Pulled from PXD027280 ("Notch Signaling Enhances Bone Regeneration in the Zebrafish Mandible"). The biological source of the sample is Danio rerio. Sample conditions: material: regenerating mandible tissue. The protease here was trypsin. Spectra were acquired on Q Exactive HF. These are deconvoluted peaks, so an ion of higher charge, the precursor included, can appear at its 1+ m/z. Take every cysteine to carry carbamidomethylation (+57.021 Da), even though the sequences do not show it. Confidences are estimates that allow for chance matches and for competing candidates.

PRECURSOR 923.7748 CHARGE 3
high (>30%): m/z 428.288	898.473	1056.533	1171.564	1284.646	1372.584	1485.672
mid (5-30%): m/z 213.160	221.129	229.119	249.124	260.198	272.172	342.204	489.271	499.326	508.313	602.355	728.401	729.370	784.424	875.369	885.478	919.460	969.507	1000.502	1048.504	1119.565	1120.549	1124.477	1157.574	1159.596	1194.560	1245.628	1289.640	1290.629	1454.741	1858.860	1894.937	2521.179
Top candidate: FTLDCTHPVEDGILDSANFETFLK - 99%
Mods: only the fixed ones
Elemental formula: C124H185N29O41S
Theoretical neutral mass: 2768.3003 Da
Precursor mass error: +0.8 ppm
Share of listed intensity explained: 61%
Cleavages seen: 12 of 23
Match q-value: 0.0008
Protein match: Large ribosomal subunit protein eL22 (rpl22l1, Q0VFW0)
Protein's organism: Danio rerio
Precursor neutral mass: 2768.303 Da
Peak assignments: [(221.129, "a2+"), (229.119, "int. LD"), (249.124, "b2+"), (260.198, "y2+"), (342.204, "int. ILD"), (508.313, "y4+"), (784.424, "y6+"), (875.369, "b7+"), (898.473, "y7+"), (969.507, "y8+"), (1056.533, "y9+"), (1171.564, "y10+"), (1284.646, "y11+"), (1372.584, "b12+"), (1454.741, "y13+"), (1485.672, "b13+"), (1894.937, "y17+"), (2521.179, "y22+")]